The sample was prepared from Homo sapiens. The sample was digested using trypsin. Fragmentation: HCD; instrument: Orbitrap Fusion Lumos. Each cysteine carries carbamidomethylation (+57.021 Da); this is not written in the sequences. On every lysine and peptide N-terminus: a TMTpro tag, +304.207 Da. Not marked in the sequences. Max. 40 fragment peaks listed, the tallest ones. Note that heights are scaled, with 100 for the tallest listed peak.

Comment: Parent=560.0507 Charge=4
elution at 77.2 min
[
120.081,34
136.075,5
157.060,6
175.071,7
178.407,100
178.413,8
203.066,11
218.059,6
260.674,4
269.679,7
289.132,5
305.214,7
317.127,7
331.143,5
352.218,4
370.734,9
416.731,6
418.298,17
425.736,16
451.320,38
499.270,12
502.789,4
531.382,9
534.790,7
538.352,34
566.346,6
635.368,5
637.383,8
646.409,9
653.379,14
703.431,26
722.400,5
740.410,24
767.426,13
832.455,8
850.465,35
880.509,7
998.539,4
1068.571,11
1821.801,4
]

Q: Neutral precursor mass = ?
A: Mass (neutral) 2236.174 Da, computed as (m/z − 1.00728) × 4.

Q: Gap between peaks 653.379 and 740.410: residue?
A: The gap comes to 87.031. The residue that fits is serine (S), residue mass 87.032.

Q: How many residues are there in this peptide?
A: Length: 15 residues.

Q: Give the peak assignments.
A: imm. F (120.081); internal SD-CO (175.071); internal SD (203.066); internal CG (218.059); y2-H2O++ (260.674); y2++ (269.679); intact tag (305.214); internal CGV (317.127); internal ICG (331.143); b1 (418.298); y1 (451.320); b2 (531.382); y2 (538.352); y3-H2O (635.368); b3 (646.409); y3 (653.379); b4 (703.431); y4-H2O (722.400); y4 (740.410); b5-H2O (832.455); b5 (850.465); b7 (1068.571)

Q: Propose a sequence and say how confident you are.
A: ILDGM(ox)FAICGVSDSK, probability 99%

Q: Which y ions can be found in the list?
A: y1, y2, y3 and y4.

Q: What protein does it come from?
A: Histidine--tRNA ligase, cytoplasmic (HARS1, P12081), residues 216 to 230.

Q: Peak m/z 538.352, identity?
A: That's y2 at m/z 538.352, in other words the last 2 residues (SK), charge 1+.